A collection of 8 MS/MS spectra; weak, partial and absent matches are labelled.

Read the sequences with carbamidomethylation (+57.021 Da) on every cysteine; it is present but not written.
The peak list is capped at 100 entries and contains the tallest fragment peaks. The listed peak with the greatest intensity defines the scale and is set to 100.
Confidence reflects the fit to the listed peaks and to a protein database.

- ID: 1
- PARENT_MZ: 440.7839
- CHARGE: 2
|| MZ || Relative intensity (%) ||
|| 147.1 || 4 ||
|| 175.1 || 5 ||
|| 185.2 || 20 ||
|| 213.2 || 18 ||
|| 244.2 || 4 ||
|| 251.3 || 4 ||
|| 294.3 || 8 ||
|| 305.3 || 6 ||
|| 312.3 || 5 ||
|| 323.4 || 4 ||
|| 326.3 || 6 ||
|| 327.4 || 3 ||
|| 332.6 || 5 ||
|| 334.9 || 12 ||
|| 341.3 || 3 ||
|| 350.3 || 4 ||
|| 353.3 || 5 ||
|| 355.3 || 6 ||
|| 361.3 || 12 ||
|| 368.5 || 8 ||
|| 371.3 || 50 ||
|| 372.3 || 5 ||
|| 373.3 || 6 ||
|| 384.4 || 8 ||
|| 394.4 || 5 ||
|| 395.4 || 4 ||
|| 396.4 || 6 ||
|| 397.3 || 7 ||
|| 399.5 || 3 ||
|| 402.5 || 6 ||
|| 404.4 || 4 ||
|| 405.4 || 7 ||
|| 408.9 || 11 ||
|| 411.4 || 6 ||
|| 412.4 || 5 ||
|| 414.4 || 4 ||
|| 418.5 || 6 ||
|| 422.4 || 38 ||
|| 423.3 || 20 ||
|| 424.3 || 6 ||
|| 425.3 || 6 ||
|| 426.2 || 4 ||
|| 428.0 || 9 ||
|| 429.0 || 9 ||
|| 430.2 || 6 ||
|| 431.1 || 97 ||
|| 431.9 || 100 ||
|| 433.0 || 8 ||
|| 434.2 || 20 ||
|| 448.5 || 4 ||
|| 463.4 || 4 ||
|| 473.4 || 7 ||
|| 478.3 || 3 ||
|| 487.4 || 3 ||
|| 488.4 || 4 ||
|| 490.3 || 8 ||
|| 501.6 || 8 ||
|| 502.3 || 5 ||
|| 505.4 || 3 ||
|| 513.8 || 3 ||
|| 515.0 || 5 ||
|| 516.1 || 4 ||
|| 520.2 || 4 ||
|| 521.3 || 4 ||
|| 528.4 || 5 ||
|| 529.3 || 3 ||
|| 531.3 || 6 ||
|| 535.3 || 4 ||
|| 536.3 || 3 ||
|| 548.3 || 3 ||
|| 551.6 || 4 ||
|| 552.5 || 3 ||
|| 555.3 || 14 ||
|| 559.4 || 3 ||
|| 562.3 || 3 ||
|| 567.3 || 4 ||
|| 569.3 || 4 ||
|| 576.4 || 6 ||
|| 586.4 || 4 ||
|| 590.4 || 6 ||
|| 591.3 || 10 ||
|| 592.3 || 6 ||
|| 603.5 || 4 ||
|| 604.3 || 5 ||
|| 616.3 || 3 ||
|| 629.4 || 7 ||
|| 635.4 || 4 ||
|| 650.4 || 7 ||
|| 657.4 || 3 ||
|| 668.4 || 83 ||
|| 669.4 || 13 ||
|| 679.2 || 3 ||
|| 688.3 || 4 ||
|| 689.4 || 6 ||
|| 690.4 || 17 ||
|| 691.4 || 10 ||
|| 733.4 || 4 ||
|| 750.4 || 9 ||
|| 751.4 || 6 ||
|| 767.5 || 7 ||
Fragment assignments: 147.1 = y1 +K, 305.3 = y3 +GT, 555.3 = y5 +LH, 668.4 = y6 +L, 334.9 = y6++, 767.5 = y7 +V, 213.2 = b2 +IV, 576.4 = b5 +LLH, 750.4 = y7-NH3, 185.2 = a2, 431.9 = precursor-H2O++, 669.4 = y6 iso1
Assignment: IVLLHGTK
Conf.: low, 50%
Alternative assignments: none
Neutral mass: 879.553 Da

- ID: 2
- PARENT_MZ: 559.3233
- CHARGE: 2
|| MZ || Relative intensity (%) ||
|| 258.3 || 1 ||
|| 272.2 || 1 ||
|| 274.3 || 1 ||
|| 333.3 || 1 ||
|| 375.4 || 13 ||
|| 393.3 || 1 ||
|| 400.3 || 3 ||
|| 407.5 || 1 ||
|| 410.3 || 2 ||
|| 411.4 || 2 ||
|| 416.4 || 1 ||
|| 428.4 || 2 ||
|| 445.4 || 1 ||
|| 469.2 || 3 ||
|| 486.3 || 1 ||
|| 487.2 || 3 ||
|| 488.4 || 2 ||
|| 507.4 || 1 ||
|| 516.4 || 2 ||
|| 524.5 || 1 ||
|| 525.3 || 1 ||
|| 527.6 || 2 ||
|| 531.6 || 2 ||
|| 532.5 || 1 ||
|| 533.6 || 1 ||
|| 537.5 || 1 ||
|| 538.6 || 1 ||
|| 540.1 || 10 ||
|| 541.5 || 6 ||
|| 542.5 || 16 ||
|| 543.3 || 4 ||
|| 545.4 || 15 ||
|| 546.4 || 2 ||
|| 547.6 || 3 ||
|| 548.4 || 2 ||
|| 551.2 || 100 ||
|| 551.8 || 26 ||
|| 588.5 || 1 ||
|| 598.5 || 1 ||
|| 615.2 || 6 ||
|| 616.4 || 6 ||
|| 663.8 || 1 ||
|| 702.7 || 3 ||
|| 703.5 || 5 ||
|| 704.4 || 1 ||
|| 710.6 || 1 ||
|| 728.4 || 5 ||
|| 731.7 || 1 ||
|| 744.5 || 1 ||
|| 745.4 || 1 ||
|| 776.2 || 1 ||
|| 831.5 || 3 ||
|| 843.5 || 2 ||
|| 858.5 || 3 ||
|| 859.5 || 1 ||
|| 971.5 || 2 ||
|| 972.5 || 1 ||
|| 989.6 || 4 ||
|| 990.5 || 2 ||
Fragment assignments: 487.2 = y4, 858.5 = y8, 989.6 = y9 +M, 843.5 = b8, 469.2 = y4-H2O, 551.2 = precursor-NH3++, 859.5 = y8 iso1, 990.5 = y9 iso1
Assignment: KMGNVTIVQK
Conf.: fairly high, 85%
Alternative assignments: none
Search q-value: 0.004
Taxon: Magallana gigas
Neutral mass: 1116.632 Da
Residues whose order the peaks leave open: G3-T6, I7-V8, Q9-K10

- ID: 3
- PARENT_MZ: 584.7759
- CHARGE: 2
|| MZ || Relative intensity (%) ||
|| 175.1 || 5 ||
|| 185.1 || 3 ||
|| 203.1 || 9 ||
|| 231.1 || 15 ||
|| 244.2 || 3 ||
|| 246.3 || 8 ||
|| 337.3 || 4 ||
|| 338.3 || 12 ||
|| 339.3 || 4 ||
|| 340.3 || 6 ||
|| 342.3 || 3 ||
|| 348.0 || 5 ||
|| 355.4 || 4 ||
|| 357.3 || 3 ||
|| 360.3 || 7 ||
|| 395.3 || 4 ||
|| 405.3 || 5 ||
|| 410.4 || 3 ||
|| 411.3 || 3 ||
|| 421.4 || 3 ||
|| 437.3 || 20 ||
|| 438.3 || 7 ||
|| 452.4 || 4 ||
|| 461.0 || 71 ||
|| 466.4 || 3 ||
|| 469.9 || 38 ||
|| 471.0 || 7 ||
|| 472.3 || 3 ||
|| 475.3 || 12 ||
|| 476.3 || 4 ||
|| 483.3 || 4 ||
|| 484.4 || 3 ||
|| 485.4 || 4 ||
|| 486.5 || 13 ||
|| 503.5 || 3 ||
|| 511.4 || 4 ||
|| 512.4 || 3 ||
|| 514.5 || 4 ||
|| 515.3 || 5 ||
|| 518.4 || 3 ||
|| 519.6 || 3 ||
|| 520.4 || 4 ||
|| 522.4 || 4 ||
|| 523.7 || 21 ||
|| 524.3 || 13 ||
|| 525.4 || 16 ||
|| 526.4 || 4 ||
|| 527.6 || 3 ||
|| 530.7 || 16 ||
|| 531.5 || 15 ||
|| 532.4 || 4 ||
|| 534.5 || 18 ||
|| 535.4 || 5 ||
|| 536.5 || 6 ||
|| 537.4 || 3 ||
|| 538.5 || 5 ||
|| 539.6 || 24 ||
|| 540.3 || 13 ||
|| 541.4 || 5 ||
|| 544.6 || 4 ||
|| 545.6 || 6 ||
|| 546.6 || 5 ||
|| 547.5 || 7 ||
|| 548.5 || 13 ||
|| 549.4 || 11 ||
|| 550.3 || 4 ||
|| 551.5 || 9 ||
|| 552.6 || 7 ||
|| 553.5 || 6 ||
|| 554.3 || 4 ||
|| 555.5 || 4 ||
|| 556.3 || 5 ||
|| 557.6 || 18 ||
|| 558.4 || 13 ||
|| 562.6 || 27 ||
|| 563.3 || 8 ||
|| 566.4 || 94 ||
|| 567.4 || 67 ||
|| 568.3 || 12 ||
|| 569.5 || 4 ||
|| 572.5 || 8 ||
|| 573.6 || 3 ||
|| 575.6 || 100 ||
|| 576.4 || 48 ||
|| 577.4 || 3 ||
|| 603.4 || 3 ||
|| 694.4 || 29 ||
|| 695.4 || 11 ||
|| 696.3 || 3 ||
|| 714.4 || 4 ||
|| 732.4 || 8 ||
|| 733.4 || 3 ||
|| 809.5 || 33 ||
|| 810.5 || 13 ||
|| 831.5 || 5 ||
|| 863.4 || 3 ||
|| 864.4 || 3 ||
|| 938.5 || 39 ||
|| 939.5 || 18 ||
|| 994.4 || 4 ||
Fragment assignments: 175.1 = y1 +R, 338.3 = y2 +Y, 938.5 = y7, 469.9 = y7++, 534.5 = y8++ +E, 231.1 = b2 +TE, 831.5 = b7, 994.4 = b8 +Y, 525.4 = y8-H2O++, 342.3 = b3-NH3, 203.1 = a2, 575.6 = precursor-H2O++, 939.5 = y7 iso1
Assignment: TEKDLDEYR
Conf.: very low, 30%
Alternative assignments: none
Neutral mass: 1167.537 Da

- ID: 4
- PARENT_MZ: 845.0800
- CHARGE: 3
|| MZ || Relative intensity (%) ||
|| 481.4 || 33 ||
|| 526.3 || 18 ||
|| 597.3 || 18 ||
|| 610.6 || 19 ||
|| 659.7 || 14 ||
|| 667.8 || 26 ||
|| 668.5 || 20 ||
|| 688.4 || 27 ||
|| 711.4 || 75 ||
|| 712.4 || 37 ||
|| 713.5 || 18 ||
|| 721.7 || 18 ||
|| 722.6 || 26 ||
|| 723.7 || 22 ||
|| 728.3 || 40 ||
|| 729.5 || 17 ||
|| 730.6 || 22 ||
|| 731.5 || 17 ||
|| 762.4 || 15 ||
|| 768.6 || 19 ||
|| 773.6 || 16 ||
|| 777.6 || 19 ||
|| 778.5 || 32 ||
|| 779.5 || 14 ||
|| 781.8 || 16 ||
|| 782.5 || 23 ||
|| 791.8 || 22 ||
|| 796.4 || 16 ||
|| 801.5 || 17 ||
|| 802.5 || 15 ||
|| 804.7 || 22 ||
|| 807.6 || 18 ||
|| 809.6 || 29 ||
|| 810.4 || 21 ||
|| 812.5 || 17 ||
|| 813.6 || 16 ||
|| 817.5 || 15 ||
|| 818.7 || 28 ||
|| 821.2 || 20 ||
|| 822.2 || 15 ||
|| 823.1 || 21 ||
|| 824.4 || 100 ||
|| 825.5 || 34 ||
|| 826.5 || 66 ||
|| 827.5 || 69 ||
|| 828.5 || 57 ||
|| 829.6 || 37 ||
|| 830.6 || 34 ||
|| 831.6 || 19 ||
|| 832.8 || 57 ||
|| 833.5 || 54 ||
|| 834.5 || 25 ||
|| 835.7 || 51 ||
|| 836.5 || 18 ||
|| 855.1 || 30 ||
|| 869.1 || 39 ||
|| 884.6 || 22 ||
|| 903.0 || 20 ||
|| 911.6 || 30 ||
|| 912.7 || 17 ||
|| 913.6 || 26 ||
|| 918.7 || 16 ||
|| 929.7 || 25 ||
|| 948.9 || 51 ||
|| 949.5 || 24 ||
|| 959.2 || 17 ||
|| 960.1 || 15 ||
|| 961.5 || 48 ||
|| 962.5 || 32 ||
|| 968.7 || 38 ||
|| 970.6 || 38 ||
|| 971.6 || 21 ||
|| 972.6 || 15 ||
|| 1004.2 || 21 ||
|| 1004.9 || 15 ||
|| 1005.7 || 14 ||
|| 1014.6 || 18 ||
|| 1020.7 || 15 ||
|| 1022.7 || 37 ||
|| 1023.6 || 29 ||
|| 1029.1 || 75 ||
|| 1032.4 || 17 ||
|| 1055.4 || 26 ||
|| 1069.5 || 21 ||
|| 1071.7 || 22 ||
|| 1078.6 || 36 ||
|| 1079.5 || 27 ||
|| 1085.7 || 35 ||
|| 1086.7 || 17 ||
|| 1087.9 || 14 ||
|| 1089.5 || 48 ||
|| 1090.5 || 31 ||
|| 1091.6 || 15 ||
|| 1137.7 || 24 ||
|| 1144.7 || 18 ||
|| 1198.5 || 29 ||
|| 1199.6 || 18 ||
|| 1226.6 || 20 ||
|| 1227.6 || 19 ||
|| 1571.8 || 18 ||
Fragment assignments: 526.3 = y4, 597.3 = y5 +A, 711.4 = y6 +N, 824.4 = y7 +L, 961.5 = y8 +H, 481.4 = y8++, 1032.4 = y9 +A, 1089.5 = y10 +G, 667.8 = y12++ +NM, 728.3 = b6, 970.6 = b8 +LE, 1069.5 = b9 +V, 722.6 = b12++ +ENM, 1571.8 = b14 +GA, 855.1 = b15++ +H, 911.6 = b16++ +L, 968.7 = b17++ +N, 1004.2 = b18++ +A, 1085.7 = b19++ +Y, 712.4 = y6 iso1, 825.5 = y7 iso1, 962.5 = y8 iso1, 971.6 = b8 iso1, 1090.5 = y10 iso1
Assignment: SRNQLELEVENMGAHLNAYTSR as its M+1 isotope
Conf.: fairly high, 90%
Alternative assignments: none
Neutral mass: 2532.218 Da (M+1 peak)
Residues whose order the peaks leave open: S1-E6, L7-E8, N11-M12, T20-R22

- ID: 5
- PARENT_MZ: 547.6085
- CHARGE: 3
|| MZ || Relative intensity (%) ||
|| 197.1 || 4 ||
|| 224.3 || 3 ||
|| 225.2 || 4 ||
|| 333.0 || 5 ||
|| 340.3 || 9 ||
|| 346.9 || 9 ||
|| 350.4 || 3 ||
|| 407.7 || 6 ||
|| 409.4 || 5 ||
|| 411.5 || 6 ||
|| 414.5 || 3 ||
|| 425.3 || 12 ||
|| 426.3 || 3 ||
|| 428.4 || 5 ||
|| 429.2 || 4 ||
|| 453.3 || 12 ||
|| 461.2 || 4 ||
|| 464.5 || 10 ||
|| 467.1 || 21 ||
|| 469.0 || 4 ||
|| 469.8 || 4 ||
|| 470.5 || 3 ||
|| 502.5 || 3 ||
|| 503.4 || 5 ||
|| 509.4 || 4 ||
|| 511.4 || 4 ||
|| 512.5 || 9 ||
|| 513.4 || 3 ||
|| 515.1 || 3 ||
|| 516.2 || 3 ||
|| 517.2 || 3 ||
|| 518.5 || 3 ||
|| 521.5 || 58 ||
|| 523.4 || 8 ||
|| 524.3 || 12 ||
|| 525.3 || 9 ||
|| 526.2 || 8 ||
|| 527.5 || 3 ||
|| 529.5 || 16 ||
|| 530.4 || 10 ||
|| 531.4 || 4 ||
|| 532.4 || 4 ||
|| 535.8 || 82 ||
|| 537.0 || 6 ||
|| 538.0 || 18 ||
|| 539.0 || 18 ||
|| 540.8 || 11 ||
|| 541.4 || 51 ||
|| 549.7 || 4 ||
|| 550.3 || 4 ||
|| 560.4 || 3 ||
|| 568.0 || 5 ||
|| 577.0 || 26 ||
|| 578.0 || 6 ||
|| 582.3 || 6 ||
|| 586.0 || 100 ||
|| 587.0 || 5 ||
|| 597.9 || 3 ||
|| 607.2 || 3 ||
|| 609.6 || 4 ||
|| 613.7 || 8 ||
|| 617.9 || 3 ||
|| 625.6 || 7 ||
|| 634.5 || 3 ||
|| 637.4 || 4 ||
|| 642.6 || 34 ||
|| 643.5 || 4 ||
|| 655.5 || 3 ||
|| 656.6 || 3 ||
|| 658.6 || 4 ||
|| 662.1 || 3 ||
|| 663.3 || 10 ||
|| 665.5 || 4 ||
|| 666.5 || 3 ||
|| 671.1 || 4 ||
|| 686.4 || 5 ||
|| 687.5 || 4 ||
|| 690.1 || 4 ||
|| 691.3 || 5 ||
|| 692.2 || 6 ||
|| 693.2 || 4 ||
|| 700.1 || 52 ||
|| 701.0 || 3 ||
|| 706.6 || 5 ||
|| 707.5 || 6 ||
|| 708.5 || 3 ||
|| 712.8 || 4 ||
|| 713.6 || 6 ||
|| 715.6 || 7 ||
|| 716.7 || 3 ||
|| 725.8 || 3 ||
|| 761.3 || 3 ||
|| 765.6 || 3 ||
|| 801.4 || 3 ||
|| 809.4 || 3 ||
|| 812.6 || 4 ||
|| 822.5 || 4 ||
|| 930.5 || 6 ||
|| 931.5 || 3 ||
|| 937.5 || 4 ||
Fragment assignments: no ion series assigned
Assignment: no peptide assigned
Neutral mass: 1639.804 Da

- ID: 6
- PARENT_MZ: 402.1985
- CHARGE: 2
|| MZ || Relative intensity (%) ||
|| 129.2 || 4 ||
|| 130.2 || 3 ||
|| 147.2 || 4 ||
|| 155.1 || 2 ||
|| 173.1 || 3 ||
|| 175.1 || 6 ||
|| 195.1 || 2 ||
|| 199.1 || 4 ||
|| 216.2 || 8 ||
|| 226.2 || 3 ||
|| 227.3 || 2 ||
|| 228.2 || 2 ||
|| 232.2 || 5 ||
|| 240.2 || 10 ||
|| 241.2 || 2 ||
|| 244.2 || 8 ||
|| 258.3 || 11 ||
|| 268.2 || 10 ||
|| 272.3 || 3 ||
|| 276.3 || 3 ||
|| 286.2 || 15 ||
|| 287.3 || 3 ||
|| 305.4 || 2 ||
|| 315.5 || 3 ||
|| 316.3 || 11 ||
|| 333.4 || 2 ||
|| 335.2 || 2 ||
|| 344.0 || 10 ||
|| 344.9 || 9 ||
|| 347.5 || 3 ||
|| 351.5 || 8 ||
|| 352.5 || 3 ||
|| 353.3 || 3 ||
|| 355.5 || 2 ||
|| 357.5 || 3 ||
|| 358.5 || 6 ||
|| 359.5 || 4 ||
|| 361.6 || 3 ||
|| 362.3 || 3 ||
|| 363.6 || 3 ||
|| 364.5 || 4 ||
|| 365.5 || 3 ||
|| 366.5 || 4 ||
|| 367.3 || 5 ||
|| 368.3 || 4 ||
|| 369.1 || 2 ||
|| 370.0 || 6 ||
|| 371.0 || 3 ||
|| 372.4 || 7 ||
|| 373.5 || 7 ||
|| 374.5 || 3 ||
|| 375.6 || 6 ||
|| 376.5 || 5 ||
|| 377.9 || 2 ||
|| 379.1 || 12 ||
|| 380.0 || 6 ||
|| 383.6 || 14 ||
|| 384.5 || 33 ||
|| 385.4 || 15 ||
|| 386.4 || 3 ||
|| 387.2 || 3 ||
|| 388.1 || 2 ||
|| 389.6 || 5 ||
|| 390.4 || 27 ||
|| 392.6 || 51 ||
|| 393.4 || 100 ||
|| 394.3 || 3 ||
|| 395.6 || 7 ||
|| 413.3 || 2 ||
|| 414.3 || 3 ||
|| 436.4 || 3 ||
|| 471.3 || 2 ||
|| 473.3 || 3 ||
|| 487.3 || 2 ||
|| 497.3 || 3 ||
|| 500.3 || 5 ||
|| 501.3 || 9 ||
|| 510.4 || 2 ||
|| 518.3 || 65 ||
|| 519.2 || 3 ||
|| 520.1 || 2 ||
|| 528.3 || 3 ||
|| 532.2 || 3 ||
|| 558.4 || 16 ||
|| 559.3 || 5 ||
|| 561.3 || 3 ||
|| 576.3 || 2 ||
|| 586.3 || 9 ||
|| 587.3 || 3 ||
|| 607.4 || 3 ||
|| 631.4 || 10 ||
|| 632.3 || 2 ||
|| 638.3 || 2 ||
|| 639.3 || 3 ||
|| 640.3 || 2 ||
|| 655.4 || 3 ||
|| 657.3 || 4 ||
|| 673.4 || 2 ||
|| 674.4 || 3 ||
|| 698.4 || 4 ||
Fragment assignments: 147.2 = y1 +K, 276.3 = y2 +E, 390.4 = y3 +N, 518.3 = y4 +Q, 631.4 = y5 +L, 316.3 = y5++, 173.1 = b2 +DG, 286.2 = b3 +L, 414.3 = b4 +Q, 528.3 = b5 +N, 657.3 = b6 +E, 501.3 = y4-NH3, 155.1 = b2-H2O, 268.2 = b3-H2O, 258.3 = a3 or y2-H2O, 393.4 = precursor-H2O++, 519.2 = y4 iso1, 632.3 = y5 iso1
Assignment: DGLQNEK
Conf.: fairly high, 95%
Alternative assignments: none
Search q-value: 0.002
Neutral mass: 802.382 Da
Residues whose order the peaks leave open: D1-G2

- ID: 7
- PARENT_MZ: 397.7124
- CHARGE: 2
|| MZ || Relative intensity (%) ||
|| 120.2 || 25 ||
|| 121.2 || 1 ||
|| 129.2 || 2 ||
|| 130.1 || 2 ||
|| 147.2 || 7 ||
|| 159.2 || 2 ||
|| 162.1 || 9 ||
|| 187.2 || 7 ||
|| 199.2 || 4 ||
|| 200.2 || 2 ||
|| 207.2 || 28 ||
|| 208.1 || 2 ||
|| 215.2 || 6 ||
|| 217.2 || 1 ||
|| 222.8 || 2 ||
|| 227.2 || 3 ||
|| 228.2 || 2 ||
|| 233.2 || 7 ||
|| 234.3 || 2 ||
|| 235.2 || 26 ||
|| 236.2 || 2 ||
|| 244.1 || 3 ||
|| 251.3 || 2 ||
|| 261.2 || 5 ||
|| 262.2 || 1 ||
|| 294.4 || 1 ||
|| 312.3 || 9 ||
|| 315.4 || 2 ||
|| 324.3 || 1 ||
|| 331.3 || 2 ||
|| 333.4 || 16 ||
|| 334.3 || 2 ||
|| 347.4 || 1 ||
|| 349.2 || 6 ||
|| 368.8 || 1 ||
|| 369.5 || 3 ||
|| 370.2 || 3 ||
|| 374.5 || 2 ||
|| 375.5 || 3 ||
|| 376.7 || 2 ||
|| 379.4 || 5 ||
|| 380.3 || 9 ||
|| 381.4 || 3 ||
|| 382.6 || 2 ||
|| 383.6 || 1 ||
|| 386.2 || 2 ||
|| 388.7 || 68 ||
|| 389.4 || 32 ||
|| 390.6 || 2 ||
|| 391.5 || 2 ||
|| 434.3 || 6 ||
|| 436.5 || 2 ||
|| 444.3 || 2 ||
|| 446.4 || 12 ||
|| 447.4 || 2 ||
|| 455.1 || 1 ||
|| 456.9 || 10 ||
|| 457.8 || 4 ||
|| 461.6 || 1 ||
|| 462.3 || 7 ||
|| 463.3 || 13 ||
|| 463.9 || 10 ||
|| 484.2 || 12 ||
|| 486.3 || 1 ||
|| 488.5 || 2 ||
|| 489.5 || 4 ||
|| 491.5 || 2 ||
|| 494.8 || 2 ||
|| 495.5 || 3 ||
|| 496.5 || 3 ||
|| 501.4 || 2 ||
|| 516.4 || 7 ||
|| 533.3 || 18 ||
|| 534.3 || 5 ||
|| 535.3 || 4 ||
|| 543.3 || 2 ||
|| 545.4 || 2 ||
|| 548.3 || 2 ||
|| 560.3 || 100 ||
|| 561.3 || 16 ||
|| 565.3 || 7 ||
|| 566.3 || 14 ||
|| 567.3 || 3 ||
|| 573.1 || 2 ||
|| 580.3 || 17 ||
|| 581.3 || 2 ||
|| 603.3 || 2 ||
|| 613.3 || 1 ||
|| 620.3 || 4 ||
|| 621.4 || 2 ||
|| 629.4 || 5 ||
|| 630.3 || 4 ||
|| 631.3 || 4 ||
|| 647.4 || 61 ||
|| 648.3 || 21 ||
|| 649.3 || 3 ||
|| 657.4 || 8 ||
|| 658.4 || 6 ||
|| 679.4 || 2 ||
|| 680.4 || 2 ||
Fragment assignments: 147.2 = y1 +K, 333.4 = y2 +W, 446.4 = y3 +L, 560.3 = y5 +GG, 235.2 = b2 +AY, 349.2 = b4 +GG, 462.3 = b5 +L, 129.2 = y1-H2O, 444.3 = b5-H2O, 207.2 = a2, 388.7 = precursor-H2O++, 447.4 = y3 iso1, 561.3 = y5 iso1
Assignment: AYGGLWK
Conf.: low, 40%
Alternative assignments: none
Neutral mass: 793.410 Da

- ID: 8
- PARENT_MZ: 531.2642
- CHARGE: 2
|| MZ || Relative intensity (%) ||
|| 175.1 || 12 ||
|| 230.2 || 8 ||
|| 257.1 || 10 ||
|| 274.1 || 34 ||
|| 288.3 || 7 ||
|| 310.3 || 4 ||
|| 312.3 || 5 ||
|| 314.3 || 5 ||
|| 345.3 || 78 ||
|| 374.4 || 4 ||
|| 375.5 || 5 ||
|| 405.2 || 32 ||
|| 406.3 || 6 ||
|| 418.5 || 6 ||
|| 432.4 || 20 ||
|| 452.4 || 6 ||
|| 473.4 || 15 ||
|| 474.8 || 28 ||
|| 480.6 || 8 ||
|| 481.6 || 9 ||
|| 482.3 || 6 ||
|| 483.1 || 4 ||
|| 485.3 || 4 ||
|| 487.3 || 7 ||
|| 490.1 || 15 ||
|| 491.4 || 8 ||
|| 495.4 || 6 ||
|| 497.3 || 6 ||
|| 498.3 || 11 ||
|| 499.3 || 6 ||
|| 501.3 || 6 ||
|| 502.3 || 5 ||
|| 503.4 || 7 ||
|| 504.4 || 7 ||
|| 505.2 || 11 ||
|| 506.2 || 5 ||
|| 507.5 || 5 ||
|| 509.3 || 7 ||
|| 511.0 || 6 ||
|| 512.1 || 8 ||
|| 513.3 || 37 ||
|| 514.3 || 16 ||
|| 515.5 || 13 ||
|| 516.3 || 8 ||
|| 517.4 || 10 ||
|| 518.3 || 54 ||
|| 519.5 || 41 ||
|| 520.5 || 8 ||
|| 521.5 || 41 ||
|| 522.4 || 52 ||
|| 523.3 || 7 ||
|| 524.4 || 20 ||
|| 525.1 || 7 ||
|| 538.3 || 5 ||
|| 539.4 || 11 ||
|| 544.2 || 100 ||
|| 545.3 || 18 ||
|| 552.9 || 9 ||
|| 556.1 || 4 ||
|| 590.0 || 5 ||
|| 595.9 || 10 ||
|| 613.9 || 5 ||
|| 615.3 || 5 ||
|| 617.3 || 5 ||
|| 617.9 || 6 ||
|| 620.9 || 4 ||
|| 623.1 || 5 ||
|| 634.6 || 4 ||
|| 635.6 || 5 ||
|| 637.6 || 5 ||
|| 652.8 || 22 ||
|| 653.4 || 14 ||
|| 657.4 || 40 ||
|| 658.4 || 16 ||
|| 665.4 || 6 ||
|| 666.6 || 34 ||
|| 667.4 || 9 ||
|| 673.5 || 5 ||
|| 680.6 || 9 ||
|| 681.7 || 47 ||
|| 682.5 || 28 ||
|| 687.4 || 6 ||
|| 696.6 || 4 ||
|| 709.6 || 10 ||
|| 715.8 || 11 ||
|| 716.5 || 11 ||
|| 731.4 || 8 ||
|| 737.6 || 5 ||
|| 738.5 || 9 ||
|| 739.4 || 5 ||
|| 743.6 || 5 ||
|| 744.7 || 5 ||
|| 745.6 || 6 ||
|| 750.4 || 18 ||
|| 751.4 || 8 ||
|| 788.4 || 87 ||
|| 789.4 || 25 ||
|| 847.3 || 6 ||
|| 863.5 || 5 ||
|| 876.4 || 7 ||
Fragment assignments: 175.1 = y1 +R, 544.2 = y5, 657.4 = y6 +L, 788.4 = y7 +M, 474.8 = y8++ +C, 274.1 = b2 +IC, 405.2 = b3 +M, 518.3 = b4 +L, 615.3 = b5 +P, 522.4 = precursor-H2O++, 406.3 = b3 iso1, 545.3 = y5 iso1, 658.4 = y6 iso1, 789.4 = y7 iso1
Assignment: ICMLPNTGR
Conf.: fairly high, 85%
Alternative assignments: none
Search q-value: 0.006
Taxon: Magallana gigas
Neutral mass: 1060.514 Da
Residues whose order the peaks leave open: N6-G8

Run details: Biological source: Magallana gigas. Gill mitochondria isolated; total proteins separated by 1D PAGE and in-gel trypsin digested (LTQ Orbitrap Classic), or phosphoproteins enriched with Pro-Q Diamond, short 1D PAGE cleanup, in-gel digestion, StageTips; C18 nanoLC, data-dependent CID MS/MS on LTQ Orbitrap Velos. The digesting enzyme was trypsin. Fragment tolerance: 0.5 m/z.